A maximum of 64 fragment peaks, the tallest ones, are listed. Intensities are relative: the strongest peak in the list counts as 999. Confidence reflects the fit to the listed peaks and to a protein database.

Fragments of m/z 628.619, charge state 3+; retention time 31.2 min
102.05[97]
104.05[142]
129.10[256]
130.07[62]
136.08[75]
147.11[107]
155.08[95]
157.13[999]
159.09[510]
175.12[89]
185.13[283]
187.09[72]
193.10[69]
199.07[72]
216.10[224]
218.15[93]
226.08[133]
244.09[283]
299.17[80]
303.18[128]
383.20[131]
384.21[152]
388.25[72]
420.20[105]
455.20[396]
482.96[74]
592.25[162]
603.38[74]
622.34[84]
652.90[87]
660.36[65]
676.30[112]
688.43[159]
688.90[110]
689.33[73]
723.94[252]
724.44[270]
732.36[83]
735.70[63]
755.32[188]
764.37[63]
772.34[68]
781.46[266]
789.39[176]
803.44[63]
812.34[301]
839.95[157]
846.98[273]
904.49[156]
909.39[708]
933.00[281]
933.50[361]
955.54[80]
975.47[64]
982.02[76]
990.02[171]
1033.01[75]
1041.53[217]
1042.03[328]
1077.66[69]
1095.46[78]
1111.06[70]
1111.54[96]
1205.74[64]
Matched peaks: {"175.12": "y1", "420.20": "y3", "592.25": "y5", "755.32": "y6", "812.34": "y7", "909.39": "y8", "455.20": "y8^2+", "1095.46": "y9", "676.30": "b6", "789.39": "b7", "975.47": "b8", "1111.54": "b10-H2O", "104.05": "imm(M)", "136.08": "imm(Y)", "159.09": "imm(W)"}
Assignment: DKNGNFIWPGYGDNMR (prob. 99%)
Modified residues: none; Formula: C83H118N24O25S; Calculated mass: 1882.8421 Da; Cleavages seen: 8 of 15; Observed mass: 1882.835 Da; Residues whose order the peaks leave open: D1-F6, G12-D13, N14-M15

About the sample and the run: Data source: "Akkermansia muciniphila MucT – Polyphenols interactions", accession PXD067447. Sample: Akkermansia muciniphila ATCC BAA-835. Experimental condition: strain: MucT (ATCC BAA-835); material: cells; medium: basal medium; treatment: vehicle control; time: 12 h. Digestion was done with trypsin. MS instrument: Orbitrap Exploris 480 | fragmentation: HCD.